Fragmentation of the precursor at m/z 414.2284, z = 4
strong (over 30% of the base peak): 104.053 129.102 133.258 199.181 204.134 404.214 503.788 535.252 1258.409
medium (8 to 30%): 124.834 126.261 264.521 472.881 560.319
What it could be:
1. LIEKHKQELMAEGK	0.90
Modifications: none; Calculated monoisotopic mass: 1652.8920 Da; Backbone bonds with an ion: 4 of 13; Protein match: Flavin-dependent thymidylate synthase (thyX, A0A4P9C6U2); Position in protein: 138-151; Protein's organism: Eubacterium maltosivorans; Precursor neutral mass: 1652.884 Da; Order not fixed by the main ion series: L1-E8, A11-E12, G13-K14
Ions assigned:
y4 404.214
a2 199.181
y2 204.134
b8++ 503.788
y1-H2O 129.102
immonium M 104.053
y5 535.252

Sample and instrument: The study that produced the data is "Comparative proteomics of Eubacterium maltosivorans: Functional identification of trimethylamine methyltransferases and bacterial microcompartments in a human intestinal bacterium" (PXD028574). The biological material was derived from Eubacterium maltosivorans. Conditions of this sample: material: cells; medium: basal medium with 2.5 g/L peptone and 2.5 g/L yeast extract; time: late exponential phase. Enzyme: trypsin. Tandem mass spectra were obtained on Orbitrap Exploris 480 by means of HCD fragmentation.